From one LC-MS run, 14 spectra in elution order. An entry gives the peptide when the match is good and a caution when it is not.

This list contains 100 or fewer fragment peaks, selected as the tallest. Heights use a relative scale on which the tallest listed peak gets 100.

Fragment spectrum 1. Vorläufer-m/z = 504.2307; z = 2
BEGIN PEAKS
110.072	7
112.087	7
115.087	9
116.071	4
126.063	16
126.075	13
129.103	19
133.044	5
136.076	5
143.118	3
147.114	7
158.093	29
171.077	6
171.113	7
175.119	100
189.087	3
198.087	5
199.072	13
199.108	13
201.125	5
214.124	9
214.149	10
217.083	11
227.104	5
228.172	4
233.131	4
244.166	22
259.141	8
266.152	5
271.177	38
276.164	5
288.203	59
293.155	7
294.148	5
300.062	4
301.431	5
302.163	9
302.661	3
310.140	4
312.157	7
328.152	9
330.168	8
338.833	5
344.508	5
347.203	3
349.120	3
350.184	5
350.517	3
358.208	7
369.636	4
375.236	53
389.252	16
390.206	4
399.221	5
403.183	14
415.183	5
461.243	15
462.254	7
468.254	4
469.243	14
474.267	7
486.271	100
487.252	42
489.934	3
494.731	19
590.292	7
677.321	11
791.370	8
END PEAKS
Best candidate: QSNSEANTR picked at isotope +1, high, 98%
Formula: C37H63N15O18; Cleavages seen: 7 of 8; Protein match: Programmed cell death 6-interacting protein (pdcd6ip, A0A8M2B6D5); Species: Danio rerio; Order not shown by the fragments: Q1-S2
Peak assignments: 112.09 = R-NH3 immonium; 158.09 = y1-NH3+; 175.12 = y1+; 198.09 = b2-H2O+; 199.07 = b2-NH3+; 259.14 = y2-NH3+; 276.16 = y2+; 390.21 = y3+; 461.24 = y4+; 494.73 = prec-H2O++; 590.29 = y5+; 677.32 = y6+; 791.37 = y7+

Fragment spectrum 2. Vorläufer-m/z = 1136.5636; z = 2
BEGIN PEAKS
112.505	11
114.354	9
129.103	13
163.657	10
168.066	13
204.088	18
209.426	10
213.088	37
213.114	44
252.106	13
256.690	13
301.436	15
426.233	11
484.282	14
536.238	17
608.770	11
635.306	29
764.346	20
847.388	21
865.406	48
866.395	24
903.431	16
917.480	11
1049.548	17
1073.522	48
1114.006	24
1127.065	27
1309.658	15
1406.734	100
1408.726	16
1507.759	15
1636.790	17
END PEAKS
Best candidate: YEDKVETPPSPQSTVEHTVK picked at isotope +1, fairly high, 90%
Formula: C99H155N25O36; Cleavages seen: 6 of 19; Protein match: protein-tyrosine-phosphatase (LOC569071, A0A8M3ANF4); Species: Danio rerio; Order not shown by the fragments: Y1-K4, P9-E16, H17-K20
Peak assignments: 129.10 = y1-H2O+; 484.28 = y4+; 536.24 = b4+; 635.31 = b5+; 764.35 = b6+; 847.39 = b7-H2O+; 865.41 = b7+; 1127.07 = prec-H2O++; 1309.66 = y12+; 1406.73 = y13+; 1507.76 = y14+; 1636.79 = y15+

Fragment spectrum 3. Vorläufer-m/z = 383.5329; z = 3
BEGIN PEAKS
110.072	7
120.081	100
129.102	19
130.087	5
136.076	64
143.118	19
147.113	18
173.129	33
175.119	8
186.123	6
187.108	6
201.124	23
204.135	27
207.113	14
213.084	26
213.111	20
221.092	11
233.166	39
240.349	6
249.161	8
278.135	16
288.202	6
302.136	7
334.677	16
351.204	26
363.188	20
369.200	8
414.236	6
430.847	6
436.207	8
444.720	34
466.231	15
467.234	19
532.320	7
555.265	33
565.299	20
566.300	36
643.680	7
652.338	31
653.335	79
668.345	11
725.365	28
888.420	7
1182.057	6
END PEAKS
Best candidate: FIYGLGEH(+57.02)R, medium, 75% / something unlisted, very low, 25%
Peak assignments: 110.07 = H immonium; 120.08 = F immonium; 136.08 = Y immonium; 175.12 = y1+; 221.09 = int. YG; 233.17 = a2+; 278.14 = y4++; 334.68 = y5++; 363.19 = y6++; 369.20 = y2+; 436.21 = y7-NH3++; 444.72 = y7++; 555.27 = y4+; 668.35 = y5+; 725.37 = y6+

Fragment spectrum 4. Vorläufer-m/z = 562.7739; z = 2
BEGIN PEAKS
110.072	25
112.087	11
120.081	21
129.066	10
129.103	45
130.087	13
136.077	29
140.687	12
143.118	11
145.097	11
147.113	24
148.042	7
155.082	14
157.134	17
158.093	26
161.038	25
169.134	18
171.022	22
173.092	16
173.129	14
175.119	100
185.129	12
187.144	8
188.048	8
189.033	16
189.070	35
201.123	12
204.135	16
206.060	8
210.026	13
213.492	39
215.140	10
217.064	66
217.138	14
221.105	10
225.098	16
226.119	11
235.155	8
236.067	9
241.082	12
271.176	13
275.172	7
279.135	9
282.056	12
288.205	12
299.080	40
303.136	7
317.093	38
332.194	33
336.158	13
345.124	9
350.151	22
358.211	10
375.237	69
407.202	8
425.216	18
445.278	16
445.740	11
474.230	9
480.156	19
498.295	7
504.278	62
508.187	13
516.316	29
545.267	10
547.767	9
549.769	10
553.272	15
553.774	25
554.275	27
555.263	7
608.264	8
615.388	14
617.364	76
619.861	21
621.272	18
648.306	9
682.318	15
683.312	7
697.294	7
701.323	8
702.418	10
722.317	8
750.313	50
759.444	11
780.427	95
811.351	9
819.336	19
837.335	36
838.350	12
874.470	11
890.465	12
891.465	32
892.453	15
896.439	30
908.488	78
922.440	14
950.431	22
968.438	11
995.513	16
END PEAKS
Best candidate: M(+15.99)S(-18.01)QYLESLR, fairly high, 90%
Formula: C48H77N13O16S; Cleavages seen: 7 of 8; Order not shown by the fragments: M1-S2
Peak assignments: 112.09 = R-NH3 immonium; 136.08 = Y immonium; 158.09 = y1-NH3+; 173.13 = int. SL-CO; 175.12 = y1+; 189.07 = a2+; 201.12 = int. SL; 217.06 = b2+; 271.18 = y2-NH3+; 288.21 = y2+; 345.12 = b3+; 358.21 = y3-NH3+; 375.24 = y3+; 445.74 = y7-H2O++; 504.28 = y4+; 508.19 = b4+; 553.77 = prec-H2O++; 554.28 = prec-H2O++ isotope; 617.36 = y5+; 621.27 = b5+; 722.32 = a6+; 750.31 = b6+; 780.43 = y6+; 819.34 = b7-H2O+; 891.47 = y7-NH3+; 908.49 = y7+; 922.44 = a8+; 950.43 = b8+

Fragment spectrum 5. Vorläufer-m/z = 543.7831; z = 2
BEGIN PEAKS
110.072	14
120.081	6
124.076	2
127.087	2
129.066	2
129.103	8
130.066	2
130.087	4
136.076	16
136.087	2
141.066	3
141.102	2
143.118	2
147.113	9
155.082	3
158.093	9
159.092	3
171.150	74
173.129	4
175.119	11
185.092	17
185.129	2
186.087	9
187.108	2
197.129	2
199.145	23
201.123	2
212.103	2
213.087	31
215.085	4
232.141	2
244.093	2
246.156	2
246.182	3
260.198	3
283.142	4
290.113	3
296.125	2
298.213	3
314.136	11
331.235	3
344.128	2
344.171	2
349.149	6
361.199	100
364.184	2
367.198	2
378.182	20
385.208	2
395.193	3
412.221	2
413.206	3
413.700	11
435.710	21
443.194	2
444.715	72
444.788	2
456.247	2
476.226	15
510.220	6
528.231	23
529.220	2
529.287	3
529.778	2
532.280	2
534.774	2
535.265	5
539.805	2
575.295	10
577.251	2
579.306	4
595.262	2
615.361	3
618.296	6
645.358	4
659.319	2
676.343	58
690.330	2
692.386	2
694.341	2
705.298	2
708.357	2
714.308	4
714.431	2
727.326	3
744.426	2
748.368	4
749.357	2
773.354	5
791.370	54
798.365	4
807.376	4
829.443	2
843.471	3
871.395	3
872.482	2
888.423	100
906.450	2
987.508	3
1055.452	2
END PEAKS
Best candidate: VVPDTVDWR, high, 99%
Formula: C49H75N13O15; Cleavages seen: 7 of 8; Protein match: Cathepsin L.1 isoform X1 (ctsl.1, A0A8M2B577); Species: Danio rerio; Order not shown by the fragments: none
Peak assignments: 158.09 = y1-NH3+; 159.09 = W immonium; 171.15 = a2+; 173.13 = int. TV-CO; 175.12 = y1+; 185.09 = int. PD-CO; 197.13 = int. VP; 199.15 = b2+; 201.12 = int. TV; 213.09 = int. PD; 296.13 = int. PDT-H2O; 314.14 = int. PDT; 344.17 = y2-NH3+; 361.20 = y2+; 413.21 = int. VPDT; 435.71 = y7-H2O++; 444.72 = y7++; 476.23 = y3+; 528.23 = int. PDTVD; 534.77 = prec-H2O++; 535.27 = prec-NH3++; 575.30 = y4+; 659.32 = y5-NH3+; 676.34 = y5+; 708.36 = b7-H2O+; 714.31 = int. PDTVDW; 773.35 = y6-H2O+; 791.37 = y6+; 871.40 = y7-NH3+; 888.42 = y7+

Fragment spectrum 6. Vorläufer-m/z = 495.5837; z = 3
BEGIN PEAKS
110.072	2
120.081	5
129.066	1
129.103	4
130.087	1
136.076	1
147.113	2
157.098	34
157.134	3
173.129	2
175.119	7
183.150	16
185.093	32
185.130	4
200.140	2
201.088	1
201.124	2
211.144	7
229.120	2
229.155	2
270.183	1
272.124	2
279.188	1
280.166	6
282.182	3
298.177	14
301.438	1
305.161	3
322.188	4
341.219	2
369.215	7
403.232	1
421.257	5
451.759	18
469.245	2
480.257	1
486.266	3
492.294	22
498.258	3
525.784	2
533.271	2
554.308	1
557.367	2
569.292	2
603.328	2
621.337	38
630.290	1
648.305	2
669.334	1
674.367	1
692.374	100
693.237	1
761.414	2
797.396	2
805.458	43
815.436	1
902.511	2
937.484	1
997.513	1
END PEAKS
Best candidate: GANLMSIQDLHER picked at isotope +1, medium, 75% / something unlisted, very low, 25%
Peak assignments: 110.07 = H immonium; 129.07 = b2+; 175.12 = y1+; 554.31 = y4+; 669.33 = y5+; 797.40 = y6+; 997.51 = y8+

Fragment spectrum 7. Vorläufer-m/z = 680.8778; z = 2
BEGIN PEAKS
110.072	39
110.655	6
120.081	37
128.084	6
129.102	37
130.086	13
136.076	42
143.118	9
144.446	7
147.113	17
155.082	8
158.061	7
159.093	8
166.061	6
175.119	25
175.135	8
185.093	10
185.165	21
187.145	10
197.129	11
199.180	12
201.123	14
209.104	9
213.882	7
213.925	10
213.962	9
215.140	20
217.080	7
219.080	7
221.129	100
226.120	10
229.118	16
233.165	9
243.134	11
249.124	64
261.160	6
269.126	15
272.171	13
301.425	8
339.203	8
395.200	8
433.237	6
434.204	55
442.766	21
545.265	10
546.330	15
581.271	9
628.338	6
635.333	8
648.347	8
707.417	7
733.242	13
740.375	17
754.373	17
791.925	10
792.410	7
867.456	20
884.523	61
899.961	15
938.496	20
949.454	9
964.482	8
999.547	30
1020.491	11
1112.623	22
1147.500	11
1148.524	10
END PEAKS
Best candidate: TFIDPQIIQSAK, high, 99%
Formula: C62H101N15O19; Cleavages seen: 6 of 11; Order not shown by the fragments: T1-F2, P5-I7, Q9-A11
Peak assignments: 120.08 = F immonium; 129.10 = y1-H2O+; 130.09 = y1-NH3+; 147.11 = y1+; 201.12 = y2-NH3+; 221.13 = a2+; 249.12 = b2+; 339.20 = int. PQI; 433.24 = y4+; 442.77 = y8++; 546.33 = y5+; 884.52 = y8+; 999.55 = y9+; 1112.62 = y10+

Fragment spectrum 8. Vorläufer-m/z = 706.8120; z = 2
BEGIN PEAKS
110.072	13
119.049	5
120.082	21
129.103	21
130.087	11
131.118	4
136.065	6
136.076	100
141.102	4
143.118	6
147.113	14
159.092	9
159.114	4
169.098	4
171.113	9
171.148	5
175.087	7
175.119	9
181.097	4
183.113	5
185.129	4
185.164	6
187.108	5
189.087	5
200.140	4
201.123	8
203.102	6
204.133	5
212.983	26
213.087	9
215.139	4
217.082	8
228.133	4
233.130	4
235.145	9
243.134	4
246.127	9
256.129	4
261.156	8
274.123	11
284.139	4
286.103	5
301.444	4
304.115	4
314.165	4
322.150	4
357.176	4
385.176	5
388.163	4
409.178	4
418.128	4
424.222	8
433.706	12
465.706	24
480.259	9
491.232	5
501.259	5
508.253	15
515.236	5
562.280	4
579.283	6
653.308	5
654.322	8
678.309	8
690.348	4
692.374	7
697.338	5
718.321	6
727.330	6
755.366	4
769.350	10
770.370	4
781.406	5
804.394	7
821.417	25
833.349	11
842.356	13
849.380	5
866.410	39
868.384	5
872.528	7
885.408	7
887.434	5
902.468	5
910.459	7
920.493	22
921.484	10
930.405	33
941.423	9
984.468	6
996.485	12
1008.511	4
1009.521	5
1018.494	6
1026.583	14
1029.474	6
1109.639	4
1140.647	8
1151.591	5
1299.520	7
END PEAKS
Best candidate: LGGDEVDFSC(+57.02)WK, fairly high, 90%
Formula: C62H89N15O21S; Cleavages seen: 7 of 11; Protein match: Beta-hexosaminidase (hexb, A0A8M2BJ34); Species: Danio rerio; Order not shown by the fragments: D4-E5, F8-W11
Peak assignments: 120.08 = F immonium; 129.10 = y1-H2O+; 130.09 = y1-NH3+; 143.12 = a2+; 147.11 = y1+; 159.09 = W immonium; 171.11 = b2+; 200.14 = a3+; 228.13 = b3+; 727.33 = y5+; 842.36 = y6+; 941.42 = y7+; 1299.52 = y11+

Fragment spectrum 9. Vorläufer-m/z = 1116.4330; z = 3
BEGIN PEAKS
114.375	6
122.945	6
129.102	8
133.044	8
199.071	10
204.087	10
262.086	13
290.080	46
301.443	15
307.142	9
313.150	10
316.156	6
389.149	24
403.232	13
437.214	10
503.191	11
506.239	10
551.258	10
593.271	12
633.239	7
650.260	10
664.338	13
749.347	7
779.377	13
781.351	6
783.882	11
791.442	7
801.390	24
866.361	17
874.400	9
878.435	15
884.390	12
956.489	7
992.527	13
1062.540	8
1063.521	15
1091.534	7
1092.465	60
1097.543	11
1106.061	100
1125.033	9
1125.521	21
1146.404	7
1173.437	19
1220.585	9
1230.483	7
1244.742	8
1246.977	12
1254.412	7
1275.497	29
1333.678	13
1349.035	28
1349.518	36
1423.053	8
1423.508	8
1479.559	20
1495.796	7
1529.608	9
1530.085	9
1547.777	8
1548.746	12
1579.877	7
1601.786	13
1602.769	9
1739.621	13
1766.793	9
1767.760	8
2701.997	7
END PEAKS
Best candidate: C(+57.02)EVNFFGFSSSGC(+57.02)KPC(+57.02)DC(+57.02)DPEGSESAQC(+57.02)K picked at isotope +1, high, 99%
Formula: C135H200N38O52S5; Cleavages seen: 14 of 28; Protein match: Laminin subunit gamma-1 (lamc1, Q1LVF0); Species: Danio rerio; Order not shown by the fragments: C1-E2, S9-C13, P15-D19, P20-E21, G22-E24, A26-Q27, C28-K29
Peak assignments: 129.10 = y1-H2O+; 133.04 = a1+; 262.09 = a2+; 290.08 = b2+; 307.14 = y2+; 389.15 = b3+; 503.19 = b4+; 506.24 = y4+; 593.27 = y5+; 633.24 = b5-NH3+; 650.26 = b5+; 866.36 = y8+; 1092.47 = y10+; 1173.44 = y21++; 1246.98 = y22++; 1275.50 = y23++; 1349.04 = y24++; 1349.52 = y12-H2O+; 1479.56 = b13+; 1739.62 = y15+

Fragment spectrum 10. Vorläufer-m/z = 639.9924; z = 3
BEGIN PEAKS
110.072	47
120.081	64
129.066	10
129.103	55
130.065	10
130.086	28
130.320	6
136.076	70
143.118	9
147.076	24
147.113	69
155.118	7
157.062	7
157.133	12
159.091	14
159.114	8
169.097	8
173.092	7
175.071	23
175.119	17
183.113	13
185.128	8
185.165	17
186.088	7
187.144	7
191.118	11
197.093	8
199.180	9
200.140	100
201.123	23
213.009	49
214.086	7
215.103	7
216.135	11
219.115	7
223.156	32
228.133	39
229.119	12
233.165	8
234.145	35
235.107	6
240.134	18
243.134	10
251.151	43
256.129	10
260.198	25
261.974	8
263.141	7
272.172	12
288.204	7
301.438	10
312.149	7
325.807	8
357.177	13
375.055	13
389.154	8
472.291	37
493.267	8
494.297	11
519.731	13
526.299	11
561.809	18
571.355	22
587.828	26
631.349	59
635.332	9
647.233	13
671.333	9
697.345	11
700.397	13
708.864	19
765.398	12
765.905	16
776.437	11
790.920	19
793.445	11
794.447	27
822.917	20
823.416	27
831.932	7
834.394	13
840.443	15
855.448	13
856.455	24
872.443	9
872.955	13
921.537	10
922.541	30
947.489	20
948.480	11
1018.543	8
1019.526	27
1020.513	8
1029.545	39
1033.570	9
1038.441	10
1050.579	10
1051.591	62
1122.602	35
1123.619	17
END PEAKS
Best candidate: SSVDLFM(+15.99)PK(+57.02)FSISATSK, medium, 75% / something unlisted, very low, 25%
Peak assignments: 120.08 = F immonium; 129.10 = y1-H2O+; 130.09 = y1-NH3+; 147.08 = a2+; 147.11 = y1+; 157.06 = b2-H2O+; 175.07 = b2+; 216.14 = y2-H2O+; 234.15 = y2+; 256.13 = b3-H2O+; 493.27 = y5+; 561.81 = y10++; 635.33 = y11++; 708.86 = y12++; 765.40 = y13++; 765.91 = y13++ isotope; 790.92 = y14-CH4SO++; 822.92 = y14++; 823.42 = y8-NH3+; 834.39 = b15-NH3++; 840.44 = y8+; 872.44 = y15++; 1122.60 = y10+

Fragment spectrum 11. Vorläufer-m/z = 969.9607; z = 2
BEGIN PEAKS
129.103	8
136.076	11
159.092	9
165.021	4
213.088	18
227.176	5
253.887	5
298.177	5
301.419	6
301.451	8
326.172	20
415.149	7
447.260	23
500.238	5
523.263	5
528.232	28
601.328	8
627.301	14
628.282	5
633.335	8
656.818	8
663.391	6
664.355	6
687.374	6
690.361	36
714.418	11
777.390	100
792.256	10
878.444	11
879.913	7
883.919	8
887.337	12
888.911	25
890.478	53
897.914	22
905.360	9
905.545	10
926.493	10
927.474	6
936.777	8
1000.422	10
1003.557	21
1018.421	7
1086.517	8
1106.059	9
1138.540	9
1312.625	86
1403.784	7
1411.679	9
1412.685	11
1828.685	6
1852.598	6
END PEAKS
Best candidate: SDPDIVPEC(+57.02)PDIPLTDR, fairly high, 90%
Formula: C82H131N21O31S; Cleavages seen: 7 of 16; Protein match: Sucrase-isomaltase, intestinal (si, A0AC58HWA7); Species: Danio rerio; Order not shown by the fragments: S1-D4, P7-E8, P10-D11, P13-R17
Peak assignments: 326.17 = int. PDI; 415.15 = b4+; 500.24 = a5+; 528.23 = b5+; 601.33 = y5+; 627.30 = b6+; 656.82 = y11++; 714.42 = y6+; 926.49 = y8+; 1086.52 = y9+; 1312.63 = y11+; 1411.68 = y12+; 1412.69 = y12+ isotope

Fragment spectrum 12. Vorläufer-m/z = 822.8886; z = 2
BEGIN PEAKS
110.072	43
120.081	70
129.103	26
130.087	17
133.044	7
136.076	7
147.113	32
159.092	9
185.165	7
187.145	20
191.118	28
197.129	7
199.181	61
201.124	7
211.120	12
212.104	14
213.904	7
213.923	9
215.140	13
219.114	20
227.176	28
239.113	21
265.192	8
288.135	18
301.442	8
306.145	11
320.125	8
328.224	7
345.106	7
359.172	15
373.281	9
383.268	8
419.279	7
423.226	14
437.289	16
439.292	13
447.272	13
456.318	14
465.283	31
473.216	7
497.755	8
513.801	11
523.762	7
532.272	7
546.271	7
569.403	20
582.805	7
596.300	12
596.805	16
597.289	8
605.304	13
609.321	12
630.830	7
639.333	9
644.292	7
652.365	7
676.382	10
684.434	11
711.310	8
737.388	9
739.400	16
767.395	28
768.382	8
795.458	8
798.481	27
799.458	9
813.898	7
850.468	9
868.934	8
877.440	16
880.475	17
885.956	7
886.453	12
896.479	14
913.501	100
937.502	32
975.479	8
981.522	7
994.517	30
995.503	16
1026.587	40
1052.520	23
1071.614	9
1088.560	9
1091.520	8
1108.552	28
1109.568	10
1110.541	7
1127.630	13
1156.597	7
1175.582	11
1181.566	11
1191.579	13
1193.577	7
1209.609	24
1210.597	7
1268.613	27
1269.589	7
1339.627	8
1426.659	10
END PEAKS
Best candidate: AFSASEDSLQSVFEK, high, 99%
Formula: C72H109N17O27; Cleavages seen: 11 of 14; Protein match: Nucleolin (ncl, F1R6L6); Species: Danio rerio; Order not shown by the fragments: A1-F2, S11-V12, F13-E14
Peak assignments: 120.08 = F immonium; 129.10 = y1-H2O+; 130.09 = y1-NH3+; 147.11 = y1+; 191.12 = a2+; 219.11 = b2+; 288.14 = b3-H2O+; 306.15 = b3+; 359.17 = b4-H2O+; 423.23 = y3+; 609.32 = y5+; 737.39 = y6+; 813.90 = prec-H2O++; 850.47 = y7+; 937.50 = y8+; 1052.52 = y9+; 1181.57 = y10+; 1268.61 = y11+; 1339.63 = y12+; 1426.66 = y13+

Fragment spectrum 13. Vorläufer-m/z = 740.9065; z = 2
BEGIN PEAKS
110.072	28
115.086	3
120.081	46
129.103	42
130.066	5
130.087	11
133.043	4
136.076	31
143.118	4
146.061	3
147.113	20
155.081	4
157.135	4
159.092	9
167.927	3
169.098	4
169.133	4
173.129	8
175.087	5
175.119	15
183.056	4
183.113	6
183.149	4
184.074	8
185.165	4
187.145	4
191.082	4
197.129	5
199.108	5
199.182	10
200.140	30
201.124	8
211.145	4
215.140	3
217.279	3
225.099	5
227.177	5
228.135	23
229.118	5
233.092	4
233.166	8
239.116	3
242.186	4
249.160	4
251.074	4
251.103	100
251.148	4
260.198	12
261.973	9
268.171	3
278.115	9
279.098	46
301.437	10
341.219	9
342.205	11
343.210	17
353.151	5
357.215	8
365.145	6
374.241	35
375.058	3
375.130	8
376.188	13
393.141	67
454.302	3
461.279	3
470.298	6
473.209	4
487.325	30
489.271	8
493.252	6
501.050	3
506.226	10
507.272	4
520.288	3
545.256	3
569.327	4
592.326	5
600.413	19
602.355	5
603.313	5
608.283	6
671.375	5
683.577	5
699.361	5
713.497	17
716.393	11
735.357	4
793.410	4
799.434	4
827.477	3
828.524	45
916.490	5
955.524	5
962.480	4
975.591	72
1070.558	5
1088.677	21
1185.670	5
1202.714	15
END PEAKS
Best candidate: DYNLFDLLLNLK, high, 99%
Formula: C70H109N15O20; Cleavages seen: 10 of 11; Order not shown by the fragments: D1-Y2
Peak assignments: 120.08 = F immonium; 129.10 = y1-H2O+; 130.09 = y1-NH3+; 136.08 = Y immonium; 147.11 = y1+; 199.18 = int. LL-CO; 200.14 = int. NL-CO; 201.12 = int. DL-CO; 227.18 = int. LL; 228.14 = int. NL; 229.12 = int. DL; 242.19 = y2-H2O+; 251.10 = a2+; 260.20 = y2+; 278.12 = int. YN; 279.10 = b2+; 341.22 = int. LLN; 342.21 = int. DLL; 357.22 = y3-NH3+; 365.15 = a3+; 374.24 = y3+; 375.13 = b3-H2O+; 376.19 = int. LFD; 393.14 = b3+; 454.30 = int. LLLN; 470.30 = y4-NH3+; 487.33 = y4+; 489.27 = int. LFDL; 506.23 = b4+; 600.41 = y5+; 713.50 = y6+; 828.52 = y7+; 975.59 = y8+; 1088.68 = y9+; 1202.71 = y10+

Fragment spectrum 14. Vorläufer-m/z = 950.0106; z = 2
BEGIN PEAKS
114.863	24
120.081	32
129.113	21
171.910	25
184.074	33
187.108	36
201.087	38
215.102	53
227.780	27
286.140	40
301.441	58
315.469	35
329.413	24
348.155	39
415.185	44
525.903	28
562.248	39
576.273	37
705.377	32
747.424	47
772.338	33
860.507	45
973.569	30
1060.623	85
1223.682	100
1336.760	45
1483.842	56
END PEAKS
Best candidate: DVAEFLYSILTDSILAK picked at isotope +1, high, 99%
Formula: C88H140N18O28; Cleavages seen: 8 of 16; Protein match: Signal recognition particle receptor subunit beta (srprb, Q6DGW3); Species: Danio rerio; Order not shown by the fragments: D1-V2, S8-I9, T11-K17
Peak assignments: 120.08 = F immonium; 187.11 = a2+; 201.09 = int. AE; 215.10 = b2+; 286.14 = b3+; 348.16 = int. AEF; 415.19 = b4+; 562.25 = b5+; 747.42 = y7+; 860.51 = y8+; 1060.62 = y10+; 1223.68 = y11+; 1336.76 = y12+; 1483.84 = y13+

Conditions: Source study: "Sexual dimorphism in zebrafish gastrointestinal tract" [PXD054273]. The sample was taken from Danio rerio. GI tract homogenized in 1% SDS with sonication; proteins run ~2 cm into 12% SDS-PAGE, in-gel reduction, alkylation and trypsin digestion; peptides extracted with formic acid/acetonitrile; label-free LC-MS/MS on Q Exactive HF. Conditions of this sample: material: gastrointestinal tract. Protease: trypsin. The mass spectrometer used was Q Exactive HF, with HCD as the fragmentation method.